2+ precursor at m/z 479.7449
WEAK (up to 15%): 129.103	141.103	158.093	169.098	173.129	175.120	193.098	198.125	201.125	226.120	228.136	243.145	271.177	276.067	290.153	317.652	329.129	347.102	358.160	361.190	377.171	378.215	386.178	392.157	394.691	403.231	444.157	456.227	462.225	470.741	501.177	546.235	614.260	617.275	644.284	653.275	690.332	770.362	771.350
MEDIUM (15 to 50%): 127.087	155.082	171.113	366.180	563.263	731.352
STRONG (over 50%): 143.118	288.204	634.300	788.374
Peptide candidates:
#1 GIGPAC[Carbamidomethyl]DLR, probability 99%
Error: +5.3 ppm
Intensity explained: 95%
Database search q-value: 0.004
Observed mass: 957.475 Da
Order not fixed by the main ion series: G1-I2
What each peak is: 175.120 is y1 | 288.204 is y2 | 403.231 is y3 | 563.263 is y4 | 634.300 is y5 | 317.652 is y5++ | 731.352 is y6 | 366.180 is y6++ | 788.374 is y7 | 394.691 is y7++ | 171.113 is b2 | 228.136 is b3 | 158.093 is y1-NH3 | 271.177 is y2-NH3 | 546.235 is y4-NH3 | 617.275 is y5-NH3 | 770.362 is y7-H2O | 771.350 is y7-NH3 | 386.178 is y7-NH3++ | 378.215 is b5-H2O | 653.275 is b7-H2O | 143.118 is a2 | 470.741 is p-H2O++ | 127.087 is internal GP-CO | 141.103 is internal PA-CO | 155.082 is internal GP | 169.098 is internal PA | 226.120 is internal GPA | 276.067 is internal C[Carbamidomethyl]D | 329.129 is internal PAC[Carbamidomethyl] | 347.102 is internal AC[Carbamidomethyl]D | 444.157 is internal PAC[Carbamidomethyl]D

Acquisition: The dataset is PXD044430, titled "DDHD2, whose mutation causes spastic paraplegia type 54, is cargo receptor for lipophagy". Derived from Homo sapiens. The sample: strain: 293T; material: cell lysate; genotype: FLAG-DDHD2 overexpression; treatment: oleic acid; extract: anti-FLAG immunoprecipitation. For digestion, trypsin was used. Instrument = Orbitrap Fusion Lumos; fragmentation = HCD.